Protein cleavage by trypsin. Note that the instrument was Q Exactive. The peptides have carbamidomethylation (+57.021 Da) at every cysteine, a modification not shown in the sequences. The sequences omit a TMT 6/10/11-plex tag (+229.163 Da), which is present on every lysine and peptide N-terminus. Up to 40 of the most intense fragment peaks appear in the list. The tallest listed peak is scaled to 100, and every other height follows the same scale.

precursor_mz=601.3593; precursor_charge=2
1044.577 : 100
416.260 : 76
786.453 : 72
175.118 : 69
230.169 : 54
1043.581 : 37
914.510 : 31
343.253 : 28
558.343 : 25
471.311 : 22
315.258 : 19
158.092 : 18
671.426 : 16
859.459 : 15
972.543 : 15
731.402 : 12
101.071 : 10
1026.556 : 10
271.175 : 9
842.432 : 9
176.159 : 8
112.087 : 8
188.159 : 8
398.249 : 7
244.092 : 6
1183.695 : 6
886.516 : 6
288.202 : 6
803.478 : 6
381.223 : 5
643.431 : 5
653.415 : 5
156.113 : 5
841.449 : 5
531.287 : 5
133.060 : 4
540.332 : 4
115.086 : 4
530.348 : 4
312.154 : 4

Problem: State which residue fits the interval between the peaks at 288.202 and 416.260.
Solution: Between the peaks lies a gap of 128.058, matching glutamine (Q), for which the residue mass is 128.059.

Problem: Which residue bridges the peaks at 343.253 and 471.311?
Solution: The gap amounts to 128.058; the matching residue is glutamine (Q) at residue mass 128.059.

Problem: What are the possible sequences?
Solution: LQSLDQLR
Confidence in the match: 99%
Other possibilities: none close

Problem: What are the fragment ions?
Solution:
101.071 → Imm-Q
112.087 → Imm-R-NH3
158.092 → y1-NH3
175.118 → y1
230.169 → cleaved tag
244.092 → int(DQ)
271.175 → y2-NH3
288.202 → y2
315.258 → a1
343.253 → b1
398.249 → y3-H2O
416.260 → y3
471.311 → b2
530.348 → a3
531.287 → y4
540.332 → b3-H2O
558.343 → b3
643.431 → a4
653.415 → b4-H2O
671.426 → b4
731.402 → y6
786.453 → b5
841.449 → y7-H2O
842.432 → y7-NH3
859.459 → y7
886.516 → a6
914.510 → b6

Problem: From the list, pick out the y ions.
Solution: y1, y2, y3, y4, y6 and y7.

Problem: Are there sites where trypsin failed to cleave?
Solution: Missed sites: 0.